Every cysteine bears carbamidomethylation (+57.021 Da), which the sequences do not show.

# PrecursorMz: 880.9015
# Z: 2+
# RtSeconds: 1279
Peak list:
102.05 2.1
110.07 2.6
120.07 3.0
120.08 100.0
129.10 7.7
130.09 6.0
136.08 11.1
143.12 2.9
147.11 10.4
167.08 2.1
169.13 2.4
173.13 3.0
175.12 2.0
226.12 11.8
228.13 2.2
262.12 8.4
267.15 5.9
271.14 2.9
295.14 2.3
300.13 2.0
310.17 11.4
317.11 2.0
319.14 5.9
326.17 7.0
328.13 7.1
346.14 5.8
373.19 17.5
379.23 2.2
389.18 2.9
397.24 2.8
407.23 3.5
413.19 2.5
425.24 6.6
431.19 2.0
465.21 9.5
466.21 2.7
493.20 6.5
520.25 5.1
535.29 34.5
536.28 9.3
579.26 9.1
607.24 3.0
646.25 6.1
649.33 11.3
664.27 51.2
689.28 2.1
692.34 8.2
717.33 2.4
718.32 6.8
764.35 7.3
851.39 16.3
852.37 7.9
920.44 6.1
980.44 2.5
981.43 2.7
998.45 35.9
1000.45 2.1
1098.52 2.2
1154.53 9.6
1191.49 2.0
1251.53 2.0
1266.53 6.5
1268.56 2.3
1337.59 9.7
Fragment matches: 147.11 y1 +K, 310.17 y2 +Y, 535.29 y4 +PQ, 649.33 y5 +N, 764.35 y6 +D, 851.39 y7 +S, 998.45 y8 +F, 1154.53 y10 +GV, 346.14 b3 +[-17.0265]-QSF, 493.20 b4 +F, 607.24 b5 +N, 664.27 b6 +G, 129.10 y1-H2O, 130.09 y1-NH3, 980.44 y8-H2O, 981.43 y8-NH3, 328.13 b3-H2O, 646.25 b6-H2O, 465.21 a4, 579.26 a5, 226.12 int(PQ), 262.12 int(FN), 267.15 int(FF-CO), 271.14 int(NGV), 295.14 int(FF), 317.11 int(SDN), 319.14 int(FNG), 389.18 int(PQY), 466.21 int(FFNG), 120.08 imm(F), 136.08 imm(Y)
Best candidate: [-17.0265]-QSFFNGVFSDNPQYK
Confidence: firm
Share of listed intensity explained: 74%; Backbone bonds with an ion: 11 of 14; Protein match: Niemann-Pick C1 N-terminal domain-containing protein (DDB_G0291574, Q54ED0); Location: 171-185

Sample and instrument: Organisms in this study: Dictyostelium discoideum and Salmonella enterica subsp. enterica serovar Typhimurium str. 14028S. Enzymatic digestion was performed using trypsin. These are HCD spectra acquired on Q Exactive.